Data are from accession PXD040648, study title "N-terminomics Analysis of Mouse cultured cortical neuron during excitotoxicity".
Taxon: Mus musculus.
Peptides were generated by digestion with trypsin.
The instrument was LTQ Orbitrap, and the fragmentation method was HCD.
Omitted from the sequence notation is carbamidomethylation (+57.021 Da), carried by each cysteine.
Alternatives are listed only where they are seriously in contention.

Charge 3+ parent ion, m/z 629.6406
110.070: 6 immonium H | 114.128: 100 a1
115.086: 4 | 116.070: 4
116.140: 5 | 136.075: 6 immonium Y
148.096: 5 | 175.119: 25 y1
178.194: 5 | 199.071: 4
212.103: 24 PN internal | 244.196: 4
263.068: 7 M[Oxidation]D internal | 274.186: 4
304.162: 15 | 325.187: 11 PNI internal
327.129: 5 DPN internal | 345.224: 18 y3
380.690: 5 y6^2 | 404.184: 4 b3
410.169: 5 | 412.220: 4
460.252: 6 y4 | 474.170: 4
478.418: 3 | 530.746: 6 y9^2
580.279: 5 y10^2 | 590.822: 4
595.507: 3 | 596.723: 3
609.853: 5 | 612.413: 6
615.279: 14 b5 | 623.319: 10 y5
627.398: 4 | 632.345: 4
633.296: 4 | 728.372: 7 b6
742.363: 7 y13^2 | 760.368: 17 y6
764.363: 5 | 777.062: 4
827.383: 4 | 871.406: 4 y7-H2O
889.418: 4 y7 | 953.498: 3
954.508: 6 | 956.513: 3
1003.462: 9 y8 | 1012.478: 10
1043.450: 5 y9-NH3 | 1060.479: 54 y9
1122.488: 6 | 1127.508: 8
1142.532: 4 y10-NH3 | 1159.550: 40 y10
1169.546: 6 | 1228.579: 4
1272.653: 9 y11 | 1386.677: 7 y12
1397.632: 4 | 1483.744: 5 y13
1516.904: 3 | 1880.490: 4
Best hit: [Dimethyl]-IM[Oxidation]DPNIVGNEHYDVAR
P(correct): 0.90
Modified residues: dimethylation on the N-terminus and oxidation on M2 | Molecular formula: C81H127N23O27S | Calculated mass: 1885.8992 Da | Error: +0.4 ppm | Bond coverage: 12 of 15 | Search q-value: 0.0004 | Precursor neutral mass: 1885.900 Da | Residues the ladder does not order: I1-D3, V14-A15